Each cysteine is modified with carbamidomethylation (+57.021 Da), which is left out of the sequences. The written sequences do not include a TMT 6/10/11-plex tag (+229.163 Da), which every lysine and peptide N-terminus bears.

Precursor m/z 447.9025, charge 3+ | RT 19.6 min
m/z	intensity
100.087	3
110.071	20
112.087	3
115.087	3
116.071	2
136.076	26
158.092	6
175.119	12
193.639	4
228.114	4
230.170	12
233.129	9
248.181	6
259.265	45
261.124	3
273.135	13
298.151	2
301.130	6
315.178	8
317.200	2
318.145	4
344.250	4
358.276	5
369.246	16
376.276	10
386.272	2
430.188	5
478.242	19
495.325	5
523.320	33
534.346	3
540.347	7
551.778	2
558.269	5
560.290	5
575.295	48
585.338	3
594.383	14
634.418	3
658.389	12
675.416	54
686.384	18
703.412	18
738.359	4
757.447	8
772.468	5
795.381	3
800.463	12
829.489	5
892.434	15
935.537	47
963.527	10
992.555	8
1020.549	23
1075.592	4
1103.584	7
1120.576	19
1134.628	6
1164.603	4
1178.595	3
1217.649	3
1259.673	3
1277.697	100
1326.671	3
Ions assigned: y1+ at 175.119; y7++ at 430.188; b1+ at 386.272; b1++ at 193.639; b3+ at 540.347; b4+ at 703.412; b5+ at 800.463; b6+ at 963.527; b7+ at 1020.549; y1-NH3+ at 158.092; y3-CH4SO+ at 315.178; y4-CH4SO+ at 478.242; y6-CH4SO+ at 738.359; y7-CH4SO+ at 795.381; y8-CH4SO+ at 892.434; b3-NH3+ at 523.320; b4-NH3+ at 686.384; b8-CH4SO+ at 1103.584; b8-H2O++ at 575.295; a1+ at 358.276; a4+ at 675.416; a5+ at 772.468; a6+ at 935.537; a7+ at 992.555; PGY internal at 318.145; imm R-NH3 at 112.087; imm Y at 136.076; cleaved tag at 230.170
Best hit: RPGYPYGM[+15.9949]R
Confidence: almost certain, 99%
Not ruled out: none
Modified residues: oxidation on M8
Monoisotopic mass: 1340.6862 Da
Error: -0.4 ppm
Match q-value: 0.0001
Protein match: AB hydrolase superfamily protein YisY (yisY, O06734)
Protein positions: 130-138
Species: Bacillus subtilis
Neutral mass: 1340.686 Da
Residues the ladder does not order: none

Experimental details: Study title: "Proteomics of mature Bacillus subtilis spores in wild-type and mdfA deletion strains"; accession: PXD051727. The sample was taken from Bacillus subtilis PY79. The sample: strain: PY79; material: mature spores; extract: high pH reversed-phase peptide fraction; fraction: 3. Digestion: trypsin. Which instrument? Orbitrap Fusion.